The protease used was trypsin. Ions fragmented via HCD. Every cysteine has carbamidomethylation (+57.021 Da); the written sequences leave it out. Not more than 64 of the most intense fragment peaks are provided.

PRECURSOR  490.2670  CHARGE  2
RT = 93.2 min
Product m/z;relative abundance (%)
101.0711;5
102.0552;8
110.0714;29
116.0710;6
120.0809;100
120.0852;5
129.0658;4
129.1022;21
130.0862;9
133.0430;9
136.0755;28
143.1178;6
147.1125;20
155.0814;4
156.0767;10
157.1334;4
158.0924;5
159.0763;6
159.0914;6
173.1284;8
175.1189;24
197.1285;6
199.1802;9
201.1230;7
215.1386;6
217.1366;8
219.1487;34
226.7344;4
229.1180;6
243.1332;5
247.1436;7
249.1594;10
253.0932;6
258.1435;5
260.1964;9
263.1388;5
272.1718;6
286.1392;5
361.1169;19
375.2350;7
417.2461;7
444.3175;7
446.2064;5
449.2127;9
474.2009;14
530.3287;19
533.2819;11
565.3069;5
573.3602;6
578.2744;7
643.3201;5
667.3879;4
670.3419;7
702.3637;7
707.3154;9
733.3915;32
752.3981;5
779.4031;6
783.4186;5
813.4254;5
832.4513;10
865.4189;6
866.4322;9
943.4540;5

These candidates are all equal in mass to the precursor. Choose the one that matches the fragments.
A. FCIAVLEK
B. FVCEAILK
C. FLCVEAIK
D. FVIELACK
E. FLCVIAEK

(B)
Matching the b and y ions to the spectrum gives 2 for A, 7 for B, 3 for C, 4 for D and 2 for E.

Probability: 99%
Marked peaks: 120.0809 [imm(F)]; 219.1487 [a2]; 733.3915 [y6]; 129.1022 [y1-H2O]; 147.1125 [y1]; 361.1169 [internal-CEA]; 474.2009 [internal-CEAI]; 832.4513 [y7]; 130.0862 [y1-NH3]; 133.0430 [imm(C(cam))]; 260.1964 [y2]; 102.0552 [imm(E)]; 247.1436 [b2]; 444.3175 [y4]; 573.3602 [y5]